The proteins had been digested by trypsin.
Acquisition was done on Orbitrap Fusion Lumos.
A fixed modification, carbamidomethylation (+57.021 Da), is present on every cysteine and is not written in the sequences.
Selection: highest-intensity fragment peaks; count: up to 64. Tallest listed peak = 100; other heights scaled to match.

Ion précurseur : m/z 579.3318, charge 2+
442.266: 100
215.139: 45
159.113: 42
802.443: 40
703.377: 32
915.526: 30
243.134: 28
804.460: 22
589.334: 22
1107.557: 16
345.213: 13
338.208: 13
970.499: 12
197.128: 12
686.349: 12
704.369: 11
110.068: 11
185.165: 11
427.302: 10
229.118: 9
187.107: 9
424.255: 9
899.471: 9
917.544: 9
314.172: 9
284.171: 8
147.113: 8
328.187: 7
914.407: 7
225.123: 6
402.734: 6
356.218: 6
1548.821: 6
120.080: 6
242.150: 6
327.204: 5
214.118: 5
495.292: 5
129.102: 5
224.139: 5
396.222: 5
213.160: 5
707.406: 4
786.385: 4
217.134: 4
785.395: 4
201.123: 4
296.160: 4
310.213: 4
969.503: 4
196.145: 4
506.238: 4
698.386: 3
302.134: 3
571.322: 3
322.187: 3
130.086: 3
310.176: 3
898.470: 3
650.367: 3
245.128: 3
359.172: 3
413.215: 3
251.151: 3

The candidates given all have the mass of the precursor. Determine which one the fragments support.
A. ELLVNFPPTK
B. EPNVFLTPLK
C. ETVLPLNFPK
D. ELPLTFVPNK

A - ELLVNFPPTK. The b and y ions that match come to 9 for A, 2 for B, 1 for C and 3 for D.

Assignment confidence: 99%
Fragment matches: {"y1": 147.11, "y3": 345.21, "y4": 442.27, "y5": 589.33, "y6": 703.38, "y7": 802.44, "y8": 915.53, "b2": 243.13, "b3": 356.22, "y1-H2O": 129.10, "y1-NH3": 130.09, "y3-H2O": 327.20, "y3-NH3": 328.19, "y4-H2O": 424.26, "y5-H2O": 571.32, "y6-NH3": 686.35, "b2-H2O": 225.12, "b3-H2O": 338.21, "b6-H2O": 698.39, "a2": 215.14, "internal LV-CO": 185.17, "internal LV": 213.16, "internal VN": 214.12, "internal FP-CO": 217.13, "internal FP": 245.13, "internal PPT": 296.16, "internal NFP": 359.17, "immonium F": 120.08}